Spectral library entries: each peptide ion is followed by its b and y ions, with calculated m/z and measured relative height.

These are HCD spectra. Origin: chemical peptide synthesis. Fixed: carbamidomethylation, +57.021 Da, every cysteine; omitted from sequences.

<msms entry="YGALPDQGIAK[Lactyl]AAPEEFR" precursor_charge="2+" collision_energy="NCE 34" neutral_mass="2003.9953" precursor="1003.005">
<mass>175.119 221.092 292.129 322.187 677.325 748.362 800.902 819.400 1019.516 1090.553 1260.658 1388.717 1503.744 1600.797</mass>
<abundance>687 636 1000 399 502 304 90 423 326 759 466 260 105 877</abundance>
<annotation>"y1" "b2" "b3" "y2" "y5" "y6" "y14²⁺" "y7" "y8" "y9" "y11" "y12" "y13" "y14"</annotation>
</msms>

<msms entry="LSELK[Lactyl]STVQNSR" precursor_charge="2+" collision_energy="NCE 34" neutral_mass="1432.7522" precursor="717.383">
<mass>175.119 201.123 262.151 330.166 376.194 443.250 496.262 504.252 603.321 704.369 791.401 991.517 1104.601 1233.643 1320.675</mass>
<abundance>611 185 101 236 43 106 29 156 134 225 1000 563 195 69 61</abundance>
<annotation>"y1" "b2" "y2" "b3" "y3" "b4" "y8²⁺" "y4" "y5" "y6" "y7" "y8" "y9" "y10" "y11"</annotation>
</msms>

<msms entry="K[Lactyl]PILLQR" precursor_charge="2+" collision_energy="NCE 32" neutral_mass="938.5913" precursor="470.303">
<mass>175.119 298.176 303.178 370.245 411.260 416.262 524.344 529.346 637.428 642.430 739.482</mass>
<abundance>377 219 113 619 220 158 65 457 9 345 1000</abundance>
<annotation>"y1" "b2" "y2" "y6²⁺" "b3" "y3" "b4" "y4" "b5" "y5" "y6"</annotation>
</msms>

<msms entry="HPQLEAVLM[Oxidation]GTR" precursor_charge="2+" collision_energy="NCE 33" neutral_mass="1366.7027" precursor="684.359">
<mass>175.119 235.119 333.188 363.178 476.262 480.223 593.308 605.304 615.829 676.341 692.376 763.413 775.410 892.456 1005.540 1133.598 1230.651</mass>
<abundance>313 1000 80 40 37 39 100 63 297 100 88 185 33 238 504 298 280</abundance>
<annotation>"y1" "b2" "y3" "b3" "b4" "y4" "y5" "b5" "y11²⁺" "b6" "y6" "y7" "b7" "y8" "y9" "y10" "y11"</annotation>
</msms>

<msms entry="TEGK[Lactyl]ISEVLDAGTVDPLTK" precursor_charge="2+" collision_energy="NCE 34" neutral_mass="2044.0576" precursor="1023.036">
<mass>147.113 231.098 248.160 458.297 488.235 565.309 573.324 830.462 901.499 1016.526 1129.610 1444.753</mass>
<abundance>257 219 187 1000 176 172 176 138 99 249 125 110</abundance>
<annotation>"y1" "b2" "y2" "y4" "b4" "y11²⁺" "y5" "y8" "y9" "y10" "y11" "y14"</annotation>
</msms>

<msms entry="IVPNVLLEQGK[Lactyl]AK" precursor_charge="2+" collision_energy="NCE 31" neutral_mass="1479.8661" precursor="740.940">
<mass>147.113 213.160 218.150 310.213 423.240 424.255 475.287 523.324 603.346 634.864 732.389 845.473 958.557 1006.593 1057.625 1171.668 1268.721</mass>
<abundance>1000 338 162 135 150 364 154 83 275 795 750 753 564 98 992 331 686</abundance>
<annotation>"y1" "b2" "y2" "b3" "y7²⁺" "b4" "y4" "b5" "y5" "y11²⁺" "y6" "y7" "y8" "b9" "y9" "y10" "y11"</annotation>
</msms>